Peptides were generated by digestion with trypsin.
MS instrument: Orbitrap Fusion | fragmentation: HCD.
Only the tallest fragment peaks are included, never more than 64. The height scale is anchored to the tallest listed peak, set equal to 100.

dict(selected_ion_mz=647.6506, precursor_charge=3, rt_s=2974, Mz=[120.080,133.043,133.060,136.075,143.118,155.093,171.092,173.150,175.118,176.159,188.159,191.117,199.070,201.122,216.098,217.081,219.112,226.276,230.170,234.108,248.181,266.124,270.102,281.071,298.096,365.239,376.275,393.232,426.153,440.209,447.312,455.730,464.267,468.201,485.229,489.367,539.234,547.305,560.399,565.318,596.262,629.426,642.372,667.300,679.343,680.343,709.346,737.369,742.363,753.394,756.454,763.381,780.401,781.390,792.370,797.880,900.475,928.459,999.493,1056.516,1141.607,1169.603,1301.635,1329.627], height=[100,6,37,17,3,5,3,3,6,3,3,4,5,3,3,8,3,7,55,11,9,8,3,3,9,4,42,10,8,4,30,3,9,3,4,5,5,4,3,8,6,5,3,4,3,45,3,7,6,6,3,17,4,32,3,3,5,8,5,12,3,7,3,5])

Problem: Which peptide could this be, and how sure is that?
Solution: (+229.16)-YATDTFAGLC(+57.02)HQLTN - 0.99

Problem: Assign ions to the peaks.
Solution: 133.060 is y1 | 234.108 is y2 | 393.232 is b1 | 464.267 is b2 | 565.318 is b3 | 680.343 is b4 | 781.390 is b5 | 928.459 is b6 | 999.493 is b7 | 1056.516 is b8 | 1169.603 is b9 | 1329.627 is b10 | 797.880 is b12++ | 216.098 is y2-H2O | 217.081 is y2-NH3 | 547.305 is b3-H2O | 763.381 is b5-H2O | 365.239 is a1 | 753.394 is a5 | 1141.607 is a9 | 1301.635 is a10 | 191.117 is internal FA-CO | 219.112 is internal FA | 266.124 is internal HQ | 270.102 is internal C(+57.02)H-CO | 298.096 is internal C(+57.02)H | 426.153 is internal C(+57.02)HQ | 468.201 is internal GLC(+57.02)H | 539.234 is internal LC(+57.02)HQ | 120.080 is imm. F | 133.043 is imm. C(cam) | 136.075 is imm. Y | 230.170 is intact tag

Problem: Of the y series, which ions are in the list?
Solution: y1 and y2.

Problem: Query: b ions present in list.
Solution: b1, b2, b3, b4, b5, b6, b7, b8, b9, b10 and b12.